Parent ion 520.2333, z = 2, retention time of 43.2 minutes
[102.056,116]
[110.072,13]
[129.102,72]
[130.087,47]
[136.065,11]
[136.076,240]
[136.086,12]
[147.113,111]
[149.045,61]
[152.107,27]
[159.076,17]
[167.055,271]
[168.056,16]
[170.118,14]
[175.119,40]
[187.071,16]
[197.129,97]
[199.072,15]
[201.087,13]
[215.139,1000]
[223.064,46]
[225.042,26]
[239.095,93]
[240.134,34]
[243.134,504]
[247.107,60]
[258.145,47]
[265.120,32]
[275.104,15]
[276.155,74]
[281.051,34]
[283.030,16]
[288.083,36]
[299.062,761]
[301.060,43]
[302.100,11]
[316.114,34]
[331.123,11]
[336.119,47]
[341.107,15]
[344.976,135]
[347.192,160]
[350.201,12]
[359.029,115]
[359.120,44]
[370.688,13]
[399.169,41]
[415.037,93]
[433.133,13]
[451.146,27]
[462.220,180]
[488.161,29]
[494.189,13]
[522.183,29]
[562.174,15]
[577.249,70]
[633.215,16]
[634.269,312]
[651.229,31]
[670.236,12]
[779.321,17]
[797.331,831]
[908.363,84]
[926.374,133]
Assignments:
y1 147.113
y2 276.155
y3 347.192
y4 462.220
y5 577.249
y6 634.269
y7 797.331
y7²⁺ 399.169
y8 926.374
b2 243.134
y1-H2O 129.102
y1-NH3 130.087
y2-H2O 258.145
y7-H2O 779.321
y8-H2O 908.363
a2 215.139
int(N(+0.98)A-CO) 159.076
int(N(+0.98)A) 187.071
int(AE) 201.087
int(GDN(+0.98)) 288.083
int(DN(+0.98)A) 302.100
int(N(+0.98)AE) 316.114
int(YGD) 336.119
int(GDN(+0.98)A) 359.120
int(YGDN(+0.98)) 451.146
imm E 102.056
imm Y 136.076
Plausible peptides:
- LEYGDN(+0.98)AEK (prob. 99%)
Theoretical neutral mass: 1038.4506 Da
Protein: RNA transcription, translation and transport factor protein (RTRAF, Q9Y224)
Protein's organism: Homo sapiens
Measured neutral mass: 1038.452 Da
Order taken from the database: none

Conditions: The sample material stems from Homo sapiens. The sample: material: prostate tissue, formalin-fixed paraffin-embedded; method: Super-SILAC spike-in standard, SAX fractionation, Q Exactive; extract: whole cell protein extract, FASP digest. The digesting enzyme was trypsin. The fragments were produced by HCD.